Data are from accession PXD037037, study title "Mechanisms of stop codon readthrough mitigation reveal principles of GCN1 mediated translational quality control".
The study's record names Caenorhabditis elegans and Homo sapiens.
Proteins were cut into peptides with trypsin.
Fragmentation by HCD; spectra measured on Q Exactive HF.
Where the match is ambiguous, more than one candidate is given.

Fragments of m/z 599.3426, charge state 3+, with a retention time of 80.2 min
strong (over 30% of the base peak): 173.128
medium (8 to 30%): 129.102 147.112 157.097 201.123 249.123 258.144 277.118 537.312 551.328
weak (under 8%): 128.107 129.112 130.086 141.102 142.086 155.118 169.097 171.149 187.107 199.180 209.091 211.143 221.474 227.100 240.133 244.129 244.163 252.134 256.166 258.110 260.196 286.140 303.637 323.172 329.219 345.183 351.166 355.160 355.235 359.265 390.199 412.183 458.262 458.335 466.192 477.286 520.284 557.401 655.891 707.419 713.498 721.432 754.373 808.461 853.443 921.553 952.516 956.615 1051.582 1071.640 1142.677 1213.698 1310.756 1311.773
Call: TVGVEPAADGK[Carboxymethyl]GVVVVIK
Est. probability: 0.75
Close rivals: another sequence or form [0.25]
Precursor neutral mass: 1795.006 Da
Peak identities: 147.11 (y1), 260.20 (y2), 359.27 (y3), 458.34 (y4), 557.40 (y5), 713.50 (y7), 956.62 (y9), 1071.64 (y10), 1142.68 (y11), 1213.70 (y12), 1310.76 (y13), 655.89 (y13 2+), 201.12 (b2), 258.14 (b3), 129.10 (y1-H2O), 130.09 (y1-NH3), 240.13 (b3-H2O), 173.13 (a2), 141.10 (internal PA-CO), 157.10 (internal VG), 169.10 (internal PA), 209.09 (internal EP-H2O), 227.10 (internal EP), 244.13 (internal GK[Carboxymethyl]), 256.17 (internal VGV), 258.11 (internal AAD), 286.14 (internal GVE), 355.16 (internal PAAD), 355.24 (internal GVVV), 412.18 (internal PAADG)